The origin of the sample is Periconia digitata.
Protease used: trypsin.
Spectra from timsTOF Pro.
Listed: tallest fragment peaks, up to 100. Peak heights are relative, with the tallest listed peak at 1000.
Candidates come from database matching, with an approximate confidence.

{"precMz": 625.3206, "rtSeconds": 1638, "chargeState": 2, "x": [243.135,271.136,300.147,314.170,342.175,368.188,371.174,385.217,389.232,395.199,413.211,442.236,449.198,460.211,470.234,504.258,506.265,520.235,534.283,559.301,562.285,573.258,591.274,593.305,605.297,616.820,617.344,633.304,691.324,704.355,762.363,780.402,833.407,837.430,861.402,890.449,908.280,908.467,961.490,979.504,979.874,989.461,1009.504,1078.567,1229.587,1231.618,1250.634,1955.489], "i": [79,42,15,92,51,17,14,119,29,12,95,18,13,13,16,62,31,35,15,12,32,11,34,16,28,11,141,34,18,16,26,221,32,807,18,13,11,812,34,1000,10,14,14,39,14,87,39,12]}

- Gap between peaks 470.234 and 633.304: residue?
  The gap equals 163.070 and corresponds to tyrosine (Y), which has a residue mass of 163.063.

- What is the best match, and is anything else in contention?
  GGGVAAGYLDLEK
Reliability: 99%

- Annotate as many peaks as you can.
  271.136 [b4] | 342.175 [b5] | 385.217 [a6] | 389.232 [y3] | 395.199 [b6-H2O] | 413.211 [b6] | 442.236 [a7] | 449.198 [GYLD internal] | 470.234 [b7] | 504.258 [y4] | 559.301 [y11-H2O^2+] | 605.297 [a8] | 617.344 [y5] | 633.304 [b8] | 780.402 [y6] | 833.407 [a10] | 837.430 [y7] | 861.402 [b10] | 890.449 [y8-H2O] | 908.467 [y8] | 961.490 [y9-H2O] | 979.504 [y9] | 1078.567 [y10]

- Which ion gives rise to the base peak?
  It is y9 at m/z 979.504: the last 9 residues (AAGYLDLEK), charge 1+.